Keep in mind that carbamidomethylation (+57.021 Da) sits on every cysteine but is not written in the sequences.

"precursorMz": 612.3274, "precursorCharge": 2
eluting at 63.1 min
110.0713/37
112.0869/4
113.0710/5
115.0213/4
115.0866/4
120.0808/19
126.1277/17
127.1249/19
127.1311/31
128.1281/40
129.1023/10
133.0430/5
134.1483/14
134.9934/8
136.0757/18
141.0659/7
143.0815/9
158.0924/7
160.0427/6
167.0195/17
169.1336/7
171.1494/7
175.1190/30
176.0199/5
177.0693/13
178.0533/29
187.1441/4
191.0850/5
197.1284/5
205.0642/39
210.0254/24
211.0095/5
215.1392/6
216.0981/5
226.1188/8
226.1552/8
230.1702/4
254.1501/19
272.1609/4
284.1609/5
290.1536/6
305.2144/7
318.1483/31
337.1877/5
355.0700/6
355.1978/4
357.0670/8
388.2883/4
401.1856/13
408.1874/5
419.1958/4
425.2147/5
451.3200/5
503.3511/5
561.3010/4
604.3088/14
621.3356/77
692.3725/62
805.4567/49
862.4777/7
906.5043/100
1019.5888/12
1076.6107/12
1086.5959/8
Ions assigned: {"112.0869": "immonium R-NH3", "136.0757": "immonium Y", "141.0659": "b_2-CH4SO", "158.0924": "y_1-NH3", "169.1336": "int PV-CO", "175.1190": "y_1", "177.0693": "a_2", "187.1441": "int LT-CO", "197.1284": "int PV", "205.0642": "b_2", "215.1392": "int LT", "254.1501": "b_3-CH4SO", "272.1609": "int GLT", "284.1609": "int PVS", "290.1536": "a_3", "318.1483": "b_3", "355.1978": "b_4-CH4SO", "401.1856": "b_4-H2O", "408.1874": "y_3-NH3", "419.1958": "b_4", "425.2147": "y_3", "604.3088": "y_5-NH3", "621.3356": "y_5", "692.3725": "y_6", "805.4567": "y_7", "906.5043": "y_8", "1019.5888": "y_9", "1076.6107": "y_10"}
Leading candidate: M(+15.99)GLTLAPVSYR
ID confidence: almost certain
Alternative assignments: none found
Modified residues: oxidation on M1 | Precursor error: +1.8 ppm | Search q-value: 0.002 | Protein: unspecific monooxygenase (Cyp2j11, Q3UNV2) | Precursor neutral mass: 1222.640 Da | Stretches of unproven order: P7-V8, S9-Y10

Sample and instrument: Organisms in this study: Acyrthosiphon pisum and Mus musculus. Digestion protease: trypsin. The experiment used HCD for fragmentation.